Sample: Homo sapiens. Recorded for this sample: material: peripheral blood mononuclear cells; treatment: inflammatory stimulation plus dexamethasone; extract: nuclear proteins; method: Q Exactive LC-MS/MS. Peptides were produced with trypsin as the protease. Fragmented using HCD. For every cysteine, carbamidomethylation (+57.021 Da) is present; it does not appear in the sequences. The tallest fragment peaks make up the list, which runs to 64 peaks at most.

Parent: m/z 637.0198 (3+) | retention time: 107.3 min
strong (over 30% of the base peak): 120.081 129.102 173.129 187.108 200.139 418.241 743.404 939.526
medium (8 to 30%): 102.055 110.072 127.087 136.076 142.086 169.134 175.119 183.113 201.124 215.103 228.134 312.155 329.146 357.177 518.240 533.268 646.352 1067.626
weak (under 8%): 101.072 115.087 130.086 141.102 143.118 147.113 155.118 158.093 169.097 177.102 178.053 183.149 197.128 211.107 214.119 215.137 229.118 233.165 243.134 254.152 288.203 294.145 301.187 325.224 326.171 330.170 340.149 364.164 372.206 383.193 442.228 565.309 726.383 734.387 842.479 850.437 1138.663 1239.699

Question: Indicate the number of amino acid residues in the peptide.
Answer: Length: 18 residues.

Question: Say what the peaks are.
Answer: 175.119 y1 | 418.241 y4 | 533.268 y5 | 646.352 y6 | 743.404 y7 | 372.206 y7^2 | 842.479 y8 | 939.526 y9 | 1067.626 y10 | 1138.663 y11 | 1239.699 y12 | 215.103 b2 | 329.146 b3 | 442.228 b4 | 158.093 y1-NH3 | 726.383 y7-NH3 | 187.108 a2 | 169.134 internal PV-CO | 173.129 internal VT-CO | 183.113 internal VT-H2O | 197.128 internal PV | 200.139 internal AK | 201.124 internal VT | 211.107 internal EV-H2O | 214.119 internal VN | 215.137 internal LE-CO | 228.134 internal NL | 229.118 internal EV | 243.134 internal LE | 301.187 internal TAK | 325.224 internal KPV | 326.171 internal PLN[+0.9840] | 357.177 internal NLE | 102.055 imm. E

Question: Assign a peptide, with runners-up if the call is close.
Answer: DVNLEVTAKPVPLN[+0.9840]SGVR
Confidence: 99%
Also possible: none in contention

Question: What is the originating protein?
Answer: N-myc-interactor (NMI, Q13287), residues 130 to 147.